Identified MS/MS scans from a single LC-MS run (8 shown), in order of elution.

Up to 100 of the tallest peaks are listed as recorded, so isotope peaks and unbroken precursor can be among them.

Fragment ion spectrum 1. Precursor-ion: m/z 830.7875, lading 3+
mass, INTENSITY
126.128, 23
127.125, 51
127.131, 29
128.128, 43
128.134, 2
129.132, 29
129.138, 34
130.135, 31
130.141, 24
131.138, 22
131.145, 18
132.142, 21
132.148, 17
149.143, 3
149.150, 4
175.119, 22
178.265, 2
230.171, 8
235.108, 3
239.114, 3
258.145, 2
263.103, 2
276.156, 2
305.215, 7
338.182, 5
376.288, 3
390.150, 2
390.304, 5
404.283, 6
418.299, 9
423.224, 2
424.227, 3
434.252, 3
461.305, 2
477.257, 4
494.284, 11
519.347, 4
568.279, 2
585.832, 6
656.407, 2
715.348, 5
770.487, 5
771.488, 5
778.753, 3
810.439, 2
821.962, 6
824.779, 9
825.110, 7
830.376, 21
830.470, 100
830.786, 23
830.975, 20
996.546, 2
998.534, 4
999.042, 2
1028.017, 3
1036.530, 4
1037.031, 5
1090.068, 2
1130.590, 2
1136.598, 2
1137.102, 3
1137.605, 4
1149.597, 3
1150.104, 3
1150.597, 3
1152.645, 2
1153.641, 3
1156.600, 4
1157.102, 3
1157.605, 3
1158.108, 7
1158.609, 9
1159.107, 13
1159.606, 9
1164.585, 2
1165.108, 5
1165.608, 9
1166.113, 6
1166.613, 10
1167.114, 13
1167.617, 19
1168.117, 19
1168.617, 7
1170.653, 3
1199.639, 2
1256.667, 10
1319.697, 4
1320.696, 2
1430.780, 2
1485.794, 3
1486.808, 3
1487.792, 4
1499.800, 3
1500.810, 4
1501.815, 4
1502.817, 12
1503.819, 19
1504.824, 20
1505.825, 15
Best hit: (tmtpro)-ITHTGQVYDEK(tmtpro)DYRR isolated at M+1 - very high
Fragment ions: 126.128 is reporter ion, 127.125 is reporter ion, 127.131 is reporter ion, 128.128 is reporter ion, 128.134 is reporter ion, 129.132 is reporter ion, 129.138 is reporter ion, 130.135 is reporter ion, 130.141 is reporter ion, 131.138 is reporter ion, 131.145 is reporter ion, 132.142 is reporter ion, 132.148 is reporter ion, 175.119 is y1, 305.215 is tag ion, 390.304 is a1, 418.299 is b1, 477.257 is y3-NH3, 494.284 is y3, 519.347 is b2, 585.832 is y6^2, 656.407 is b3, 824.779 is p-NH3^3, 825.110 is p-NH3^3 isotope, 998.534 is b12^2, 999.042 is b12^2 isotope, 1028.017 is y14-NH3^2, 1036.530 is y14^2, 1037.031 is y14^2 isotope, 1149.597 is b14-NH3^2, 1150.104 is b14-NH3^2 isotope, 1150.597 is b14-NH3^2 2nd isotope, 1152.645 is y6-H2O, 1153.641 is y6-NH3, 1170.653 is y6, 1319.697 is b9, 1320.696 is b9 isotope

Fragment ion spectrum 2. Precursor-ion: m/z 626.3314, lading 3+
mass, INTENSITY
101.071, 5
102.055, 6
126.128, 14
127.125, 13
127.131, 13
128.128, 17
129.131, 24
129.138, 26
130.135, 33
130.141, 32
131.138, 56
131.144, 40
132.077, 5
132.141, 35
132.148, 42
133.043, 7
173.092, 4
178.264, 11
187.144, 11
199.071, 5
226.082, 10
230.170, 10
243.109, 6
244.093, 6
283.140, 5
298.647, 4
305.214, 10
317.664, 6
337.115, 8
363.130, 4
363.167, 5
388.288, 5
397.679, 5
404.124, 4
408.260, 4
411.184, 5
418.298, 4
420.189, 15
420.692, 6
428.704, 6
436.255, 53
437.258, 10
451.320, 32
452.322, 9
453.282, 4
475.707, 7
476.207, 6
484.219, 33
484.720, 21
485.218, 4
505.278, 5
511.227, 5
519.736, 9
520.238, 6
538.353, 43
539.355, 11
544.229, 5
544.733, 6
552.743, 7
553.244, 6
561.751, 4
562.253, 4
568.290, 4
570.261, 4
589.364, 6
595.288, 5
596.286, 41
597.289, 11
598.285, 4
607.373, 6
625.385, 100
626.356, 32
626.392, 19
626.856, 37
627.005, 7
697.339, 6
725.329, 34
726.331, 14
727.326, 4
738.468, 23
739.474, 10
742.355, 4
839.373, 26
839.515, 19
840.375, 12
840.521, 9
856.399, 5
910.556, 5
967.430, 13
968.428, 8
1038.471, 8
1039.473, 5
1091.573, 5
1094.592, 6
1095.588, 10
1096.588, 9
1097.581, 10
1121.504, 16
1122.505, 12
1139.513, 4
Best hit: (tmtpro)-MC(cam)ENQATISSK(tmtpro) - very high
Fragment ions: 101.071 is Q immonium, 102.055 is E immonium, 126.128 is reporter ion, 127.125 is reporter ion, 127.131 is reporter ion, 128.128 is reporter ion, 129.131 is reporter ion, 129.138 is reporter ion, 130.135 is reporter ion, 130.141 is reporter ion, 131.138 is reporter ion, 131.144 is reporter ion, 132.141 is reporter ion, 132.148 is reporter ion, 133.043 is C(cam) immonium, 173.092 is internal AT, 226.082 is internal EN-H2O, 243.109 is internal NQ, 244.093 is internal EN, 305.214 is tag ion, 404.124 is internal C(cam)EN, 408.260 is a1, 436.255 is b1, 437.258 is b1 isotope, 451.320 is y1, 452.322 is y1 isotope, 538.353 is y2, 539.355 is y2 isotope, 568.290 is a2, 596.286 is b2, 597.289 is b2 isotope, 607.373 is y3-H2O, 697.339 is a3, 725.329 is b3, 726.331 is b3 isotope, 738.468 is y4, 739.474 is y4 isotope, 839.373 is b4, 839.515 is y5, 840.375 is b4 isotope, 840.521 is y5 isotope, 910.556 is y6, 967.430 is b5, 968.428 is b5 isotope, 1038.471 is b6, 1039.473 is b6 isotope, 1121.504 is b7-H2O, 1122.505 is b7-H2O isotope, 1139.513 is b7

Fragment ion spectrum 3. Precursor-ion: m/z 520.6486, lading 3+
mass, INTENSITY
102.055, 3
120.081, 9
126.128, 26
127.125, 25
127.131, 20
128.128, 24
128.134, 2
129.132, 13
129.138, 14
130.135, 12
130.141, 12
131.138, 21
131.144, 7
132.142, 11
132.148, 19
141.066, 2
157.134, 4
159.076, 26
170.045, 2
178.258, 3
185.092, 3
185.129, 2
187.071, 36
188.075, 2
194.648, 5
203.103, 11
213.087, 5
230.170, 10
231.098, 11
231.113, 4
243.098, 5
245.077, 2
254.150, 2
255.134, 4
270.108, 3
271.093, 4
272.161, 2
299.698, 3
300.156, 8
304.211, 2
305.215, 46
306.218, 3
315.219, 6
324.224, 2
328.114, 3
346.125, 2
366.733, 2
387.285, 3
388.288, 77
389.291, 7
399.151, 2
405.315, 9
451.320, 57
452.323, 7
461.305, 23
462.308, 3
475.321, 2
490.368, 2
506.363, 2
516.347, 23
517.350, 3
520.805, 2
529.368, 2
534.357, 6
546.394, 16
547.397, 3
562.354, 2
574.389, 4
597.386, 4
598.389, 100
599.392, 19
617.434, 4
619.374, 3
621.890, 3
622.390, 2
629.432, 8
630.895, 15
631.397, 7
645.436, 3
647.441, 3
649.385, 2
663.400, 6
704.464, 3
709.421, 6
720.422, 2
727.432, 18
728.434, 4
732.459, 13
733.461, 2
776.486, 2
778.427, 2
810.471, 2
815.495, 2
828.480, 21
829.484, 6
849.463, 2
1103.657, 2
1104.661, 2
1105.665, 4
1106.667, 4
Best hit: DALK(tmtpro)TEFK(tmtpro) - very high
Fragment ions: 102.055 is E immonium, 120.081 is F immonium, 126.128 is reporter ion, 127.125 is reporter ion, 127.131 is reporter ion, 128.128 is reporter ion, 128.134 is reporter ion, 129.132 is reporter ion, 129.138 is reporter ion, 130.135 is reporter ion, 130.141 is reporter ion, 131.138 is reporter ion, 131.144 is reporter ion, 132.142 is reporter ion, 132.148 is reporter ion, 157.134 is internal AL-CO, 159.076 is a2, 185.129 is internal AL, 187.071 is b2, 188.075 is b2 isotope, 203.103 is internal TE-CO, 213.087 is internal TE-H2O, 231.098 is internal TE, 272.161 is a3, 299.698 is y2^2, 300.156 is b3, 305.215 is tag ion, 306.218 is tag ion isotope, 366.733 is b4^2, 451.320 is y1, 452.323 is y1 isotope, 506.363 is internal K(tmtpro)T-CO, 516.347 is internal K(tmtpro)T-H2O, 517.350 is internal K(tmtpro)T-H2O isotope, 534.357 is internal K(tmtpro)T, 546.394 is internal LK(tmtpro), 547.397 is internal LK(tmtpro) isotope, 598.389 is y2, 599.392 is y2 isotope, 617.434 is internal ALK(tmtpro), 621.890 is y5-H2O^2, 622.390 is y5-H2O^2 isotope, 629.432 is internal LK(tmtpro)T-H2O, 630.895 is y5^2, 631.397 is y5^2 isotope, 647.441 is internal LK(tmtpro)T, 663.400 is internal K(tmtpro)TE, 704.464 is a4, 709.421 is y3-H2O, 727.432 is y3, 728.434 is y3 isotope, 732.459 is b4, 733.461 is b4 isotope, 776.486 is internal LK(tmtpro)TE, 810.471 is y4-H2O, 815.495 is b5-H2O, 828.480 is y4, 829.484 is y4 isotope

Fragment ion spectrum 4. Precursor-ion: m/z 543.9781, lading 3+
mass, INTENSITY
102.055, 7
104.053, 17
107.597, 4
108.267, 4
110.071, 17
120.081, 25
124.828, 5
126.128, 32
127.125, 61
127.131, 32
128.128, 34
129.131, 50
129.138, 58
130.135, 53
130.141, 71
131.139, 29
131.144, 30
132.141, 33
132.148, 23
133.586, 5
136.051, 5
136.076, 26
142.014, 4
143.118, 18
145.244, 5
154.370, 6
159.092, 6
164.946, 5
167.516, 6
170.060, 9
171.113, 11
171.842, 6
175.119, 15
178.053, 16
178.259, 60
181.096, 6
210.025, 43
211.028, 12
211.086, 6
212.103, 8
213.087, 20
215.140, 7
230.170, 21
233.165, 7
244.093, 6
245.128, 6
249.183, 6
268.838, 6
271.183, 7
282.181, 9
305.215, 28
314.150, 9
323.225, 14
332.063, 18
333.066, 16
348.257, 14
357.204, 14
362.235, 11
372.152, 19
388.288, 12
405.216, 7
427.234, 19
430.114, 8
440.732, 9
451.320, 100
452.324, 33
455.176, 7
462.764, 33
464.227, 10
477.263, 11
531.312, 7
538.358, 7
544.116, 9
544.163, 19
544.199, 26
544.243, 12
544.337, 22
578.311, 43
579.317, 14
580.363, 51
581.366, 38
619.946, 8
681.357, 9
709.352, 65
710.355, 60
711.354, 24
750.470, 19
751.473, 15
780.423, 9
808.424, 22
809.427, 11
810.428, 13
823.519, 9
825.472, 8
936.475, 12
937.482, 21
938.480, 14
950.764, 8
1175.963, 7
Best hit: (tmtpro)-GDTMVAGLEK(tmtpro) isolated at M+1 - very high
Fragment ions: 102.055 is E immonium, 104.053 is M immonium, 126.128 is reporter ion, 127.125 is reporter ion, 127.131 is reporter ion, 128.128 is reporter ion, 129.131 is reporter ion, 129.138 is reporter ion, 130.135 is reporter ion, 130.141 is reporter ion, 131.139 is reporter ion, 131.144 is reporter ion, 132.141 is reporter ion, 132.148 is reporter ion, 305.215 is tag ion, 362.235 is b1, 451.320 is y1, 452.324 is y1 isotope, 477.263 is b2, 578.311 is b3, 579.317 is b3 isotope, 580.363 is y2, 581.366 is y2 isotope, 681.357 is a4, 709.352 is b4, 710.355 is b4 isotope, 711.354 is b4 2nd isotope, 750.470 is y4, 751.473 is y4 isotope, 780.423 is a5, 808.424 is b5, 809.427 is b5 isotope, 936.475 is b7, 937.482 is b7 isotope, 938.480 is b7 2nd isotope

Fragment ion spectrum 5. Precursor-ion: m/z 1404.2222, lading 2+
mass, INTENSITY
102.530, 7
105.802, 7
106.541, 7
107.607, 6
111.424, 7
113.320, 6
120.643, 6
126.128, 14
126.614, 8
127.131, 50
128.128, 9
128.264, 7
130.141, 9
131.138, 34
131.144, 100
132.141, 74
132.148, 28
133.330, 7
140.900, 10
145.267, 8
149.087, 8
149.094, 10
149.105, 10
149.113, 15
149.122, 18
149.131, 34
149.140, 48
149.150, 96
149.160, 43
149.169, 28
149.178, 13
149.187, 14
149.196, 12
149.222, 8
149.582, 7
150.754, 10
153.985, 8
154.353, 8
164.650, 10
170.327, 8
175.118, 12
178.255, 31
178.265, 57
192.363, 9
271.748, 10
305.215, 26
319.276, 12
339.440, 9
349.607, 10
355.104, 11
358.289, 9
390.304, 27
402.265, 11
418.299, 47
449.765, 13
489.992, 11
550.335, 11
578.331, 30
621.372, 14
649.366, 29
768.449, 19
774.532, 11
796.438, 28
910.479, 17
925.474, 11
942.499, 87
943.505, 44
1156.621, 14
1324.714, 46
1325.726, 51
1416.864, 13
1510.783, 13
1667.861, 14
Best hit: (tmtpro)-IC(cam)AFNTEGVGEPATIPGSVVAQER isolated at M+1 - high
Fragment ions: 126.128 is reporter ion, 127.131 is reporter ion, 128.128 is reporter ion, 130.141 is reporter ion, 131.138 is reporter ion, 131.144 is reporter ion, 132.141 is reporter ion, 132.148 is reporter ion, 175.118 is y1, 305.215 is tag ion, 390.304 is a1, 418.299 is b1, 550.335 is a2, 578.331 is b2, 621.372 is a3, 649.366 is b3, 796.438 is b4, 910.479 is b5, 925.474 is y9-NH3, 942.499 is y9, 943.505 is y9 isotope, 1156.621 is y11, 1324.714 is y13, 1325.726 is y13 isotope, 1510.783 is y15

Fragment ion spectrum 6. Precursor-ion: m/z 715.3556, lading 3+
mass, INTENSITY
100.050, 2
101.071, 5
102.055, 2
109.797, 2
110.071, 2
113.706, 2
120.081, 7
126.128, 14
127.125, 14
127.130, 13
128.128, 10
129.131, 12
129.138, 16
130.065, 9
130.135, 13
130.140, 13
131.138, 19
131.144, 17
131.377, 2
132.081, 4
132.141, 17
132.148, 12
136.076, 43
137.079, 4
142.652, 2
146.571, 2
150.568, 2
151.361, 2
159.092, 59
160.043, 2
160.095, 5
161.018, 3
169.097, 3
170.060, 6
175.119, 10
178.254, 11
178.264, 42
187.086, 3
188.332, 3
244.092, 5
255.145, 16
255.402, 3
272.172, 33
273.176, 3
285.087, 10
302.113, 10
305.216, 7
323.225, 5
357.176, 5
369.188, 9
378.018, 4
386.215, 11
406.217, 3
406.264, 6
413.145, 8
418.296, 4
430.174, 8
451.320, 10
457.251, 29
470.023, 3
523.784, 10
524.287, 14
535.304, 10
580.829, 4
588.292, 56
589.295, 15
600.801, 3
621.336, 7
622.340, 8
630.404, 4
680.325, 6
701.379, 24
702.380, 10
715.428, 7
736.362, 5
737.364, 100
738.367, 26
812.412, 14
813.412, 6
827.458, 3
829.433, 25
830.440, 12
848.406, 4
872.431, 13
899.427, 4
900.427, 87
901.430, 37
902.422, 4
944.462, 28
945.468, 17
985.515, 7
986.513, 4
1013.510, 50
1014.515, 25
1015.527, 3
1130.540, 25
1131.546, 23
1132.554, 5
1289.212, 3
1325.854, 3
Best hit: (tmtpro)-TESDYIWDQLMANPR isolated at M+1 - very high
Fragment ions: 101.071 is Q immonium, 102.055 is E immonium, 126.128 is reporter ion, 127.125 is reporter ion, 127.130 is reporter ion, 128.128 is reporter ion, 129.131 is reporter ion, 129.138 is reporter ion, 130.135 is reporter ion, 130.140 is reporter ion, 131.138 is reporter ion, 131.144 is reporter ion, 132.141 is reporter ion, 132.148 is reporter ion, 136.076 is Y immonium, 137.079 is Y immonium isotope, 159.092 is W immonium, 160.095 is W immonium isotope, 175.119 is y1, 244.092 is internal DQ, 255.145 is y2-NH3, 272.172 is y2, 273.176 is y2 isotope, 302.113 is internal WD, 305.216 is tag ion, 357.176 is internal DQL, 369.188 is y3-NH3, 386.215 is y3, 406.264 is b1, 430.174 is internal WDQ, 457.251 is y4, 535.304 is b2, 588.292 is y5, 589.295 is y5 isotope, 622.340 is b3, 701.379 is y6, 702.380 is y6 isotope, 737.364 is b4, 738.367 is b4 isotope, 812.412 is y7-NH3, 813.412 is y7-NH3 isotope, 829.433 is y7, 830.440 is y7 isotope, 872.431 is a5, 900.427 is b5, 901.430 is b5 isotope, 944.462 is y8, 945.468 is y8 isotope, 985.515 is a6, 986.513 is a6 isotope, 1013.510 is b6, 1014.515 is b6 isotope, 1015.527 is b6 2nd isotope, 1130.540 is y9, 1131.546 is y9 isotope, 1132.554 is y9 2nd isotope

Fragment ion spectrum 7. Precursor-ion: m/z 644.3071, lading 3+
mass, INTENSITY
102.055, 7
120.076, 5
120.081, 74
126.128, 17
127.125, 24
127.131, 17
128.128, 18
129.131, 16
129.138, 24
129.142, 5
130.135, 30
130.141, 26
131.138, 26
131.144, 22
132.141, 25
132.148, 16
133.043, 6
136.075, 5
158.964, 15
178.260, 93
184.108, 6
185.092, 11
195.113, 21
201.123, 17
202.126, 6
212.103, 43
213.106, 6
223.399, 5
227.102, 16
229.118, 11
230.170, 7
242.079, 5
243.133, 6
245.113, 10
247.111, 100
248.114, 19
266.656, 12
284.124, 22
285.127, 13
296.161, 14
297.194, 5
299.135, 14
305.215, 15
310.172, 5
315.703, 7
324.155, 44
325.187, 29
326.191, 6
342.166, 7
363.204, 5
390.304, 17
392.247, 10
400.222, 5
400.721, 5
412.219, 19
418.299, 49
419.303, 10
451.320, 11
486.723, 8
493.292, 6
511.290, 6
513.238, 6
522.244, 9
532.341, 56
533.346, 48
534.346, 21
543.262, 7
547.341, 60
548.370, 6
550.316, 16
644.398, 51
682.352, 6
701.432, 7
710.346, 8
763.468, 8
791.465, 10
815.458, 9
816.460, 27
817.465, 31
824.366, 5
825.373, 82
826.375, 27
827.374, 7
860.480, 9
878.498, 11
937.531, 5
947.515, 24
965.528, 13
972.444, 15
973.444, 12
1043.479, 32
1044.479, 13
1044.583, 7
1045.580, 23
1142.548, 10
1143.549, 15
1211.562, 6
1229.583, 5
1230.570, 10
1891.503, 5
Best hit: (tmtpro)-STGC(cam)DFAVSPNLMPM - very high
Fragment ions: 120.081 is F immonium, 126.128 is reporter ion, 127.125 is reporter ion, 127.131 is reporter ion, 128.128 is reporter ion, 129.131 is reporter ion, 129.138 is reporter ion, 129.142 is reporter ion, 130.135 is reporter ion, 130.141 is reporter ion, 131.138 is reporter ion, 131.144 is reporter ion, 132.141 is reporter ion, 132.148 is reporter ion, 133.043 is C(cam) immonium, 247.111 is y2, 248.114 is y2 isotope, 299.135 is internal SPN, 305.215 is tag ion, 325.187 is internal PNL, 326.191 is internal PNL isotope, 392.247 is b1, 412.219 is internal SPNL, 493.292 is b2, 550.316 is b3, 682.352 is a4, 710.346 is b4, 825.373 is b5, 826.375 is b5 isotope, 827.374 is b5 2nd isotope, 972.444 is b6, 973.444 is b6 isotope, 1043.479 is b7, 1044.479 is b7 isotope, 1142.548 is b8, 1211.562 is b9-H2O, 1229.583 is b9

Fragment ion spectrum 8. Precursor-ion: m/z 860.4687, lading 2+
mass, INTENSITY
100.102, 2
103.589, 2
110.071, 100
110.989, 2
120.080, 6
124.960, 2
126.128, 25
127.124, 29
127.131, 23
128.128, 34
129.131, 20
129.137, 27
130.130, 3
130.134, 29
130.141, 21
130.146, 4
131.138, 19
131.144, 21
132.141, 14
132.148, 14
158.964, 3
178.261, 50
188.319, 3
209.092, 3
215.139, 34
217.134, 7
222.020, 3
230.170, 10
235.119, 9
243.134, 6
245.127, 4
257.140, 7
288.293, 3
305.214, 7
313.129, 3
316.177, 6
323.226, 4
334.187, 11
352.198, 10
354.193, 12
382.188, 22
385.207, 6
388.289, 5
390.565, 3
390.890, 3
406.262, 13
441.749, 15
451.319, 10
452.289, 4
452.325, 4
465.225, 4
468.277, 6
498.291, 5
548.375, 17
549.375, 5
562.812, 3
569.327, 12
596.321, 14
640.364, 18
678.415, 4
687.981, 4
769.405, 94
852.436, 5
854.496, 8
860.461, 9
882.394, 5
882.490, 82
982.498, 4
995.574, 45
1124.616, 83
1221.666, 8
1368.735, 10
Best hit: (tmtpro)-TYAEILEPFHPV - very high
Fragment ions: 110.071 is H immonium, 120.080 is F immonium, 126.128 is reporter ion, 127.124 is reporter ion, 127.131 is reporter ion, 128.128 is reporter ion, 129.131 is reporter ion, 129.137 is reporter ion, 130.130 is reporter ion, 130.134 is reporter ion, 130.141 is reporter ion, 130.146 is reporter ion, 131.138 is reporter ion, 131.144 is reporter ion, 132.141 is reporter ion, 132.148 is reporter ion, 215.139 is y2, 217.134 is internal PF-CO, 235.119 is internal HP, 243.134 is internal EI, 245.127 is internal PF, 305.214 is tag ion, 334.187 is y3-H2O, 352.198 is y3, 382.188 is internal PFH, 406.262 is b1, 569.327 is b2, 596.321 is y5, 640.364 is b3, 769.405 is b4, 854.496 is a5, 882.490 is b5, 995.574 is b6, 1124.616 is b7, 1221.666 is b8, 1368.735 is b9

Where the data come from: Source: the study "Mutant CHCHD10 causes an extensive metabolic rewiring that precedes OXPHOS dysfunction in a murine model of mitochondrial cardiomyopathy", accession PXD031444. Taxon: Mus musculus. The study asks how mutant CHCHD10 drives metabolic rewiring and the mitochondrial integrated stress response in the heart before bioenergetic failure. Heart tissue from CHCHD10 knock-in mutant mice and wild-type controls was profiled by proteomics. Sample conditions: material: heart. Proteins were subjected to digestion with trypsin. How were the spectra acquired? On Orbitrap Fusion Lumos, using HCD.